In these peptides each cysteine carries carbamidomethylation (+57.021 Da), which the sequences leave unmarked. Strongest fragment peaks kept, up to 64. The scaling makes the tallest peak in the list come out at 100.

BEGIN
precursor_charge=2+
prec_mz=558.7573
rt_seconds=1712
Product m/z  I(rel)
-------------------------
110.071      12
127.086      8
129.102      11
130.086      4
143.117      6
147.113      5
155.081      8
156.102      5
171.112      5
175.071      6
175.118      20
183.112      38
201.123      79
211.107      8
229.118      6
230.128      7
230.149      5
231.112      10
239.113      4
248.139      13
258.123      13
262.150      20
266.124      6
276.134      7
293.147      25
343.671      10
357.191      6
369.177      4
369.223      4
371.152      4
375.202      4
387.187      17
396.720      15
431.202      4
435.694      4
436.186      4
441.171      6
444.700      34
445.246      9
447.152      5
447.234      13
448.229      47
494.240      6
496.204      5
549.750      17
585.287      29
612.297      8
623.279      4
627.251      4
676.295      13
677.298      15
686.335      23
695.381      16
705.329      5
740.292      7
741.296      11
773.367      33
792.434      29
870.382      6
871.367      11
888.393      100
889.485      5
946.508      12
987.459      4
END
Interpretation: EVN[+0.9840]STHWSR (confidence 0.99)
PTMs: deamidation on N3
Chemical formula: C47H69N15O17
Monoisotopic mass: 1115.4996 Da
Precursor error: +0.4 ppm
Share of listed intensity explained: 60%
From protein: Titin (TTN, Q8WZ42)
Residues: 15869-15877
Assigned peaks: 175.118 y1+; 262.150 y2+; 448.229 y3+; 585.287 y4+; 293.147 y4++; 686.335 y5+; 343.671 y5++; 773.367 y6+; 387.187 y6++; 888.393 y7+; 444.700 y7++; 987.459 y8+; 494.240 y8++; 229.118 b2+; 431.202 y3-NH3+; 870.382 y7-H2O+; 871.367 y7-NH3+; 435.694 y7-H2O++; 436.186 y7-NH3++; 211.107 b2-H2O+; 201.123 a2+; 549.750 prec-H2O++; 239.113 internal TH; 441.171 internal N[+0.9840]STH; 110.071 H immonium

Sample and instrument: The sample originates from Homo sapiens. Conditions of this sample: clinical group: histologically normal; time: adult; material: heart; extract: SDS-PAGE gel protein fractionation; method: gel fractionation, LTQ Orbitrap Elite; fraction: 03. The digesting enzyme was trypsin. Fragment ions were generated by HCD.